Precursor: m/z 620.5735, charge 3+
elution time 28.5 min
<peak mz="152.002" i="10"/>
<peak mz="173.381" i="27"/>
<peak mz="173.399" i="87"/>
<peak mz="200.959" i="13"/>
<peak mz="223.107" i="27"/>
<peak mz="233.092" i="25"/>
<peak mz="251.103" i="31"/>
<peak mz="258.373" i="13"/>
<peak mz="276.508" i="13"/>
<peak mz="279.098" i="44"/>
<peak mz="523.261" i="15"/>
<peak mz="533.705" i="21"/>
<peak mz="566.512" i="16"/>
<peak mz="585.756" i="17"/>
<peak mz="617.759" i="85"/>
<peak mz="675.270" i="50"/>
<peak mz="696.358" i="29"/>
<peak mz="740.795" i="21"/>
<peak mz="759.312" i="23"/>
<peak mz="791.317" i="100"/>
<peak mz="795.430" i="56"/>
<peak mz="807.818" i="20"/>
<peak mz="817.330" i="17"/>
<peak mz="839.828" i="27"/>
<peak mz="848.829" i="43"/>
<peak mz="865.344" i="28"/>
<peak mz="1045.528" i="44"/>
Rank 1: YDTMDPAHM[Oxidation]EMMSER, 0.35 or YDTMDPAHMEM[Oxidation]MSER, 0.30 or YDTMDPAHMEMM[Oxidation]SER, 0.20
These differ only in where the modification sits.
Peak annotations (top candidate): 251.103 -> a2, 279.098 -> b2, 533.705 -> y8++, 585.756 -> y10-CH4SO++, 617.759 -> y10++, 675.270 -> y11++, 740.795 -> y12++, 759.312 -> y13-CH4SO++, 791.317 -> y13++, 839.828 -> y14-H2O++, 848.829 -> y14++

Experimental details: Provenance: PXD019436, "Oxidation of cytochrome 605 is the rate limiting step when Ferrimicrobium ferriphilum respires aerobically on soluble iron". The analysed material came from Ferrimicrobium acidiphilum DSM 19497. Experimental condition: run type: fraction series; strain: DSM 19497; material: cells; fraction: basic reverse phase fraction 04. The proteins were cleaved with trypsin. The spectra come from Orbitrap Fusion, and fragmentation was by HCD.